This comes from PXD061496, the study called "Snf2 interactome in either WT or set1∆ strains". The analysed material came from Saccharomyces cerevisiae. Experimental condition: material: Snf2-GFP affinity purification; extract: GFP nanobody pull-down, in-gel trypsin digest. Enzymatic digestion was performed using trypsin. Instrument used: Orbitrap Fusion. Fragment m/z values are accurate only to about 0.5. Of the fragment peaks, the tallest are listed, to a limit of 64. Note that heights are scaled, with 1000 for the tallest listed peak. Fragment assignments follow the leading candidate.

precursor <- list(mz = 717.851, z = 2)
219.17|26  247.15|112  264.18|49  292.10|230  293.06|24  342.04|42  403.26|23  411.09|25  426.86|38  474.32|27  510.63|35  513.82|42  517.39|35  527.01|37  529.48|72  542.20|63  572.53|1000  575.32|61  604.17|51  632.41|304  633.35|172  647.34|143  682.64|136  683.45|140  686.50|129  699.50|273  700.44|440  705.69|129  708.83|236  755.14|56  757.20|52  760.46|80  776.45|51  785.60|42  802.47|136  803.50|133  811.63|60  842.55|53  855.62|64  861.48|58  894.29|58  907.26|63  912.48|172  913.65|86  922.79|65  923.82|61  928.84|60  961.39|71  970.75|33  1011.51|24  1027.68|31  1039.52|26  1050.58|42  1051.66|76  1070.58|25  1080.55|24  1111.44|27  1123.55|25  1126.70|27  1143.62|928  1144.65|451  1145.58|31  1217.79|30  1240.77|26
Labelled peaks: {"264.18": "a2", "292.10": "b2", "572.53": "y11^2", "575.32": "y5", "632.41": "y6", "633.35": "b5", "708.83": "precursor-18^2", "802.47": "y8", "842.55": "b8-18", "1070.58": "b10", "1143.62": "y11", "1144.65": "y11 iso1"}
Candidate sequences:
  [Carbamidomethyl]-FSPEDGLGPLM[Oxidation]AK - moderate